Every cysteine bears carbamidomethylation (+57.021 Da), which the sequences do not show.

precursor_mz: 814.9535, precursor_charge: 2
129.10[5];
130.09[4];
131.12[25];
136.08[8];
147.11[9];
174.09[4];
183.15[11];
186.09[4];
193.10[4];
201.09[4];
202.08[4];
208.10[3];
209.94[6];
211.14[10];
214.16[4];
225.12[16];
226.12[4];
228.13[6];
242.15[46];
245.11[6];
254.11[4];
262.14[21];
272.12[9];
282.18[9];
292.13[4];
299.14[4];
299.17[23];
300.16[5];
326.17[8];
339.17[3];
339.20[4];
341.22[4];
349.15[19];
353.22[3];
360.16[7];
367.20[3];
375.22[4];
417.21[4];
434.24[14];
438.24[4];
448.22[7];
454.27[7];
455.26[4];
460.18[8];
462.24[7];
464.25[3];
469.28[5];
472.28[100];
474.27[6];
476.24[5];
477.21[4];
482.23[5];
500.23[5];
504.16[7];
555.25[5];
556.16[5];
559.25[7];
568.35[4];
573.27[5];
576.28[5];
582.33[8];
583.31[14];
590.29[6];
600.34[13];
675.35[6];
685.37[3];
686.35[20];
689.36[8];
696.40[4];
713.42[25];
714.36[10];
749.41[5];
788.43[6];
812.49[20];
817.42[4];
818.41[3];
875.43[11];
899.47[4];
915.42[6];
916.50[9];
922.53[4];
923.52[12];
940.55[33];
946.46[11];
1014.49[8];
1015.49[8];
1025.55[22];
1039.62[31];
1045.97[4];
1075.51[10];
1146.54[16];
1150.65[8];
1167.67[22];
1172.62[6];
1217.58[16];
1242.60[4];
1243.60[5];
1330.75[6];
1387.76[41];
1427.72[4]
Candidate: LQGYQVQVLQPLDK (confidence 0.99)
PTMs: none
Calculated mass: 1627.8934 Da
Precursor error: -0.6 ppm
Matched intensity: 64%
Bond coverage: 12 of 13
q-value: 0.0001
Protein's organism: Synechocystis sp.
Neutral mass: 1627.892 Da
Order not fixed by the main ion series: L1-Q2
Ions assigned:
y_1-H2O	129.10
y_1-NH3	130.09
immonium Y	136.08
y_1	147.11
internal-PL-CO	183.15
internal-QG	186.09
internal-PL	211.14
a_2	214.16
b_2-NH3	225.12
internal-QP	226.12
internal-QV	228.13
b_2	242.15
y_2-NH3	245.11
y_2	262.14
internal-YQ	292.13
b_3	299.17
internal-PLD	326.17
internal-LQP	339.20
internal-QVL	341.22
internal-QGY	349.15
y_3	375.22
a_4	434.24
internal-GYQV	448.22
y_4-H2O	454.27
internal-QVQV	455.26
b_4	462.24
internal-QVLQ	469.28
y_4	472.28
internal-QGYQ	477.21
b_5-NH3	573.27
y_5-H2O	582.33
y_5-NH3	583.31
b_5	590.29
y_5	600.34
y_12-H2O(2+)	685.37
b_6	689.36
y_6	713.42
y_13-H2O(2+)	749.41
y_7	812.49
b_7	817.42
b_8-NH3	899.47
y_8-H2O	922.53
y_8-NH3	923.52
y_8	940.55
y_9	1039.62
y_10-NH3	1150.65
y_10	1167.67
y_11	1330.75
y_12	1387.76

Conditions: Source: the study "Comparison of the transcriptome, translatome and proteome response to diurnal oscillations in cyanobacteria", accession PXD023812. Sample origin: Synechocystis sp. PCC 6803 substr. GT-I. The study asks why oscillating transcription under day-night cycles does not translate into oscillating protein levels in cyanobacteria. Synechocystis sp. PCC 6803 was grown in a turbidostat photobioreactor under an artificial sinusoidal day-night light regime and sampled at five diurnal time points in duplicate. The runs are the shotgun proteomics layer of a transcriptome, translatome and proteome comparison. Recorded for this sample: strain: PCC 6803 substrain GT-I; material: cells; medium: BG-11; setting: turbidostat photobioreactor, artificial day-night light regime, 7% CO2. Proteins were cut into peptides with trypsin. Instrument: Q Exactive HF; fragmentation: HCD.